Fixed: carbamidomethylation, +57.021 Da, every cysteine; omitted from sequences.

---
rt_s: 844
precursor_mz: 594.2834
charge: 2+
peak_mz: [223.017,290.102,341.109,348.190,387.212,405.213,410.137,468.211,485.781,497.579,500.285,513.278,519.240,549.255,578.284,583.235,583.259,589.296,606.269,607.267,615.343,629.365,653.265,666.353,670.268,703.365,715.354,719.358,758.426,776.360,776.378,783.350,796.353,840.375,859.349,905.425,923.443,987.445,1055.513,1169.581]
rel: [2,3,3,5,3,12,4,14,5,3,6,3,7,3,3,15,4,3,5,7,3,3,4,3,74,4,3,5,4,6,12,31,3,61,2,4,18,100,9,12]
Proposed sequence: TVFGLSDSM(+15.99)SK [firm]
Modified residues: oxidation on M9
Elemental formula: C50H82N12O19S
Calculated mass: 1186.5540 Da
Backbone bonds with an ion: 6 of 10
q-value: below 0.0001
Protein match: Intermembrane lipid transfer protein VPS13 (VPS13, Q07878)
Position in protein: 2890-2900
Species: Saccharomyces cerevisiae
Precursor neutral mass: 1186.552 Da
Stretches of unproven order: T1-V2, S8-K11
Labelled peaks:
- b3, 348.190
- b4, 405.213
- y4, 468.211
- b5-H2O, 500.285
- y5-CH4SO, 519.240
- y5, 583.235
- y6-CH4SO, 606.269
- y6, 670.268
- y7-CH4SO, 719.358
- y8-CH4SO, 776.378
- y7, 783.350
- y8, 840.375
- y9-CH4SO, 923.443
- y9, 987.445

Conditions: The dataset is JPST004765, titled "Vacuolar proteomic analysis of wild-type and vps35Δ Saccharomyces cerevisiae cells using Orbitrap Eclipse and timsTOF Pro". Sample species: Saccharomyces cerevisiae. Label-free proteomics of vacuoles isolated from wild-type and vps35Δ (retromer-deficient) Saccharomyces cerevisiae BY4741 cells harvested at stationary phase. The aim is to identify retromer cargoes that accumulate on vacuoles when retromer fails and that promote vacuolar membrane curvature linked to lipid droplet degradation. Conditions of this sample: strain: BY4741; material: isolated vacuoles; genotype: wild type; time: stationary phase. The protease here was trypsin.